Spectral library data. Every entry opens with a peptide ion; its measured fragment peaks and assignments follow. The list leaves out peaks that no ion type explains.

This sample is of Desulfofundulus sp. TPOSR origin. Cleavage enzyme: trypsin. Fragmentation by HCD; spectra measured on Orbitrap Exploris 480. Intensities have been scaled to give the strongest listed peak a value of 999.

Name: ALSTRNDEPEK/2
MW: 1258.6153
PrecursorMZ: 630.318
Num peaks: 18
129.103 224 y1-H2O
130.087 190 y1-NH3
147.113 372 y1
157.135 300 a2
185.129 100 b2
227.104 176 internal EP
373.211 680 b4
444.216 74 b8++
484.237 229 y4-H2O
502.248 135 y4
538.257 101 y9++
594.798 125 y10++
621.312 231 parent-H2O++
758.382 653 b7
887.425 999 b8
1058.479 81 y9-NH3
1075.496 225 y9
1113.519 446 b10
Conf.: 99%

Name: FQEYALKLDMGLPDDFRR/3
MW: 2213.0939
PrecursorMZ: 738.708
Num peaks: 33
120.081 999 F immonium
136.076 110 Y immonium
175.120 200 y1
229.120 63 internal LD
239.649 84 y3++
258.110 67 internal QE
259.108 138 b2-NH3
276.136 426 b2
297.161 109 y4++
388.155 45 b3-NH3
403.204 152 y6++
405.180 232 b3
478.293 137 y3
488.254 47 y8++
553.776 330 y9++
593.319 135 y4
603.985 67 y15+++
611.290 83 y10++
667.830 184 y11++
689.687 83 y17+++
731.883 276 y12++
733.041 65 parent-NH3+++
788.420 312 y13++
823.942 384 y14++
896.962 53 y15-NH3++
905.475 456 y15++
960.995 124 y16-H2O++
961.493 206 y16-NH3++
969.995 915 y16++
993.534 54 b8
1025.513 119 y17-NH3++
1034.029 81 y17++
1106.547 117 y9
Conf.: 99%

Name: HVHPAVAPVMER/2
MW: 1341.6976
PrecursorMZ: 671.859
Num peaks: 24
110.072 180 H immonium
169.099 20 internal PA
175.120 34 y1
209.141 156 a2
235.120 75 internal HP
237.135 217 b2
268.168 15 internal PAV
339.205 18 internal PAVA
356.184 563 b3-H2O
374.195 111 b3
405.222 12 b8++
485.265 123 y9++
544.789 355 y10-H2O++
553.794 366 y10++
603.328 14 y11++
614.298 15 y5-NH3
631.326 59 y5
662.848 15 parent-H2O++
702.364 63 y6
801.430 58 y7
872.470 118 y8
952.494 20 y9-NH3
969.522 999 y9
1106.582 255 y10
Conf.: 99%

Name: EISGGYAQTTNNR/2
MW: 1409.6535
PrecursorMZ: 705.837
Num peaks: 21
136.077 197 Y immonium
175.120 99 y1
215.140 732 a2
225.125 92 b2-H2O
243.135 185 b2
312.157 130 b3-H2O
365.144 65 internal SGGY
403.205 94 y3
426.199 186 b5-H2O
504.254 263 y4
605.300 451 y5
697.334 91 parent-NH3++
715.353 79 y6-H2O
716.343 79 y6-NH3
733.364 585 y6
787.371 174 y7-NH3
804.399 844 y7
967.458 214 y8
1024.490 217 y9
1081.513 428 y10
1168.539 999 y11
Conf.: 99%